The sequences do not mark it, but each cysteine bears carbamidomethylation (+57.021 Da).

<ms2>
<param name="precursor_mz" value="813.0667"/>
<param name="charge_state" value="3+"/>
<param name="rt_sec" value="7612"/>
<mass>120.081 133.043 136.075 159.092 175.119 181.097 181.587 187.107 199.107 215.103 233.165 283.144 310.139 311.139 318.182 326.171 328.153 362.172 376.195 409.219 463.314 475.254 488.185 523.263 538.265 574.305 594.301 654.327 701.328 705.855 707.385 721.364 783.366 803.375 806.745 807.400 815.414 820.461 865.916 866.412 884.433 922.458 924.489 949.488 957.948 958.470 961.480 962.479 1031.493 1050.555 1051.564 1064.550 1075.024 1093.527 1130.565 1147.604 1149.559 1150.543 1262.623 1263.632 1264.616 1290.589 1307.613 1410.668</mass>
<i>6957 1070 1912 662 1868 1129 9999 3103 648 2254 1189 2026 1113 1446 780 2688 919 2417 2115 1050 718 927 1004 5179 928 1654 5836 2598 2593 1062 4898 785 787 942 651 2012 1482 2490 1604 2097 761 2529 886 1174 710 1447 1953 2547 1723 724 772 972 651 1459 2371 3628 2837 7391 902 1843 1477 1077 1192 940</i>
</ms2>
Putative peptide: FYPLDFTFVCPTEIIAFSNR
Reliability: 0.99
PTMs: only the fixed ones
Molecular formula: C116H165N25O31S
Calculated mass: 2436.1824 Da
Precursor error: -1.7 ppm
Cleavages seen: 14 of 19
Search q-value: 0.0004
Protein: Peroxiredoxin-2 (PRDX2, P32119)
Position in protein: 42-61
Specificity: one end was not made by the enzyme
Stretches of unproven order: F1-Y2, P3-F6, S18-N19
Peak labels: 175.12 -> y1+ +R, 376.20 -> y3+ +SN, 523.26 -> y4+ +F, 594.30 -> y5+ +A, 707.39 -> y6+ +I, 820.46 -> y7+ +I, 475.25 -> y8++ +E, 1050.56 -> y9+ +T, 1147.60 -> y10+ +P, 574.31 -> y10++, 654.33 -> y11++ +C, 311.14 -> b2+ +FY, 783.37 -> b6+, 884.43 -> b7+ +T, 1031.49 -> b8+ +F, 1130.57 -> b9+ +V, 1290.59 -> b10+ +C, 866.41 -> b7-H2O+, 283.14 -> a2+, 807.40 -> precursor-NH3+++, 181.10 -> int(PT-H2O), 199.11 -> int(PT), 310.14 -> int(PTE-H2O), 326.17 -> int(PLD), 328.15 -> int(PTE), 488.19 -> int(CPTE), 120.08 -> Imm-F, 133.04 -> Imm-C(cam), 136.08 -> Imm-Y, 1051.56 -> y9+ iso1

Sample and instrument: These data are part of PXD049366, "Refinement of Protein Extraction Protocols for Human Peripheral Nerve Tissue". Derived from Homo sapiens. Recorded for this sample: material: sural nerve tissue, fresh frozen; extract: RIPA buffer, Bullet Blender. The digestion used trypsin. Mass spectrometer: Orbitrap Eclipse. Fragmentation method: HCD.